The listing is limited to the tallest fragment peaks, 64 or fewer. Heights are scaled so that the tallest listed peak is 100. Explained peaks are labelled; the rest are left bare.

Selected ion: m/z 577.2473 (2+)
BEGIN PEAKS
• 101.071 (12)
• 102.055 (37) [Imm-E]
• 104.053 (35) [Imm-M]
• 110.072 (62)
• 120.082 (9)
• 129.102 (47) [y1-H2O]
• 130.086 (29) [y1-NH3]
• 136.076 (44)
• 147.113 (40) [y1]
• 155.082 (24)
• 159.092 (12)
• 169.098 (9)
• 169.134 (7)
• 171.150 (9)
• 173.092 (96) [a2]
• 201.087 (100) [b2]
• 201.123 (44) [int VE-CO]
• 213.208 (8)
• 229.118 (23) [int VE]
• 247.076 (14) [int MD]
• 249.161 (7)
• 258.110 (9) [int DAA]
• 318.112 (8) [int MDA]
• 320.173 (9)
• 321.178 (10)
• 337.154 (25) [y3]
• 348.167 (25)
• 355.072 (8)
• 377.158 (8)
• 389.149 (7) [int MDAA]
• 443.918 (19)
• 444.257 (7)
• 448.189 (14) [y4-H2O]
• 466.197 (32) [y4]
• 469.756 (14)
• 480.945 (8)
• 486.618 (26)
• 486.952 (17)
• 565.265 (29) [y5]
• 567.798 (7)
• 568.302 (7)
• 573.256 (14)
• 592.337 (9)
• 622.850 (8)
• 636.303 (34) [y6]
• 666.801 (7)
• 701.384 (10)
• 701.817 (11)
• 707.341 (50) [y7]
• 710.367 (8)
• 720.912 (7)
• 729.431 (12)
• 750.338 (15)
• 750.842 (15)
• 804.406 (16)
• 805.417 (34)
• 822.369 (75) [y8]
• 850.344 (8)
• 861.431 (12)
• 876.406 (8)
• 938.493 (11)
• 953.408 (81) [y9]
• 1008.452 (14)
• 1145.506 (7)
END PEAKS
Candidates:
1) AEMDAAVESCK - almost certain
Modifications: none | Monoisotopic mass: 1152.4791 Da | Precursor error: +0.8 ppm | Explained intensity: 58% | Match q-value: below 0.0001 | Taxon: Mus musculus | Neutral mass: 1152.480 Da | Order not shown by the fragments: A1-E2, S9-C10

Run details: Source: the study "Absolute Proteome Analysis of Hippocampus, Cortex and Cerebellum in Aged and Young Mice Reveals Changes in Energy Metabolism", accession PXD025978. The sample was obtained from Mus musculus. Experimental condition: strain: C57BL/10J; extract: SDS lysate, MED FASP LysC and trypsin digest. Protease for the digest: trypsin. Instrument and fragmentation method: Q Exactive HF, HCD.